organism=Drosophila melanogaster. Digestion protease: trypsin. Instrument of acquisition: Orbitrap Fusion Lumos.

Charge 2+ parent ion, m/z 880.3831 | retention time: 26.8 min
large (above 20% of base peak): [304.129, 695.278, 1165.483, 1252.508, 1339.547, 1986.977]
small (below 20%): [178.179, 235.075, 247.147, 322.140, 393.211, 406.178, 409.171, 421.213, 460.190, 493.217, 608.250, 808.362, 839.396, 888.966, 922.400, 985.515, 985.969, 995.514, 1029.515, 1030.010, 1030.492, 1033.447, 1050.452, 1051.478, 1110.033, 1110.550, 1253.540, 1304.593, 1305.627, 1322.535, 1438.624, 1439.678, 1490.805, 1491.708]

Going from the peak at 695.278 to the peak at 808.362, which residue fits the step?
For a gap of 113.084, the match is leucine or isoleucine (L/I), with residue mass 113.084.

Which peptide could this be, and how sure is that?
SSFVSSDQNLSDSC[Carbamidomethyl]AR
Conf.: confident

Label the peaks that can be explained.
b3-H2O	304.13
b3	322.14
a4	393.21
b4	421.21
y4	493.22
y5	608.25
y6	695.28
y7	808.36
y8	922.40
y9-NH3	1033.45
y9	1050.45
y10	1165.48
y11	1252.51
y12-NH3	1322.54
y12	1339.55
y13	1438.62

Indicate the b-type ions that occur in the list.
b3 and b4.

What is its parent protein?
Molybdopterin synthase catalytic subunit (Mocs2B, Q9VBX2), residues 206 to 221.

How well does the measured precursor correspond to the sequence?
Referenced to the computed m/z of 880.3812, the error is +2.1 ppm.